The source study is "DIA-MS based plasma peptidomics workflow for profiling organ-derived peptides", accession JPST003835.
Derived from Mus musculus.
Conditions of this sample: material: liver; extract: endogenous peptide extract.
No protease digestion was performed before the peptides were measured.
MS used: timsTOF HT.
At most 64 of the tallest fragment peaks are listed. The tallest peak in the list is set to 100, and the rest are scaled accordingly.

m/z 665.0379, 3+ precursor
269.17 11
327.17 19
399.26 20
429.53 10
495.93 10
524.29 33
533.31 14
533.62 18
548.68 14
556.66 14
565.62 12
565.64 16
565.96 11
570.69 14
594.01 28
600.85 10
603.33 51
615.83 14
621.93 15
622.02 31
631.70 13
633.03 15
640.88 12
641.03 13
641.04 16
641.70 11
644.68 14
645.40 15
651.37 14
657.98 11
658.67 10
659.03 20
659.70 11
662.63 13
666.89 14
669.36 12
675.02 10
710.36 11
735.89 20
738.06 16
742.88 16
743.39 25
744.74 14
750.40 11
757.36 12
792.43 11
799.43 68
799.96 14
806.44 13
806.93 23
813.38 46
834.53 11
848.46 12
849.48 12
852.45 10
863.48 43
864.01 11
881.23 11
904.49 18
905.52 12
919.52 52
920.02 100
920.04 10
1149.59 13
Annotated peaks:
- y(2), 269.17
- y(17)^3, 622.02
- b(8), 813.38
- b(15)^2, 806.44
- b(17)^2, 919.52
- p-18^3, 659.03
- b(15)^2 13C, 806.93
- b(17)^2 13C, 920.02
Possible sequences: {"ETRPGSGQPVRFSVLLLH": "60%", "another sequence or form": "40%"}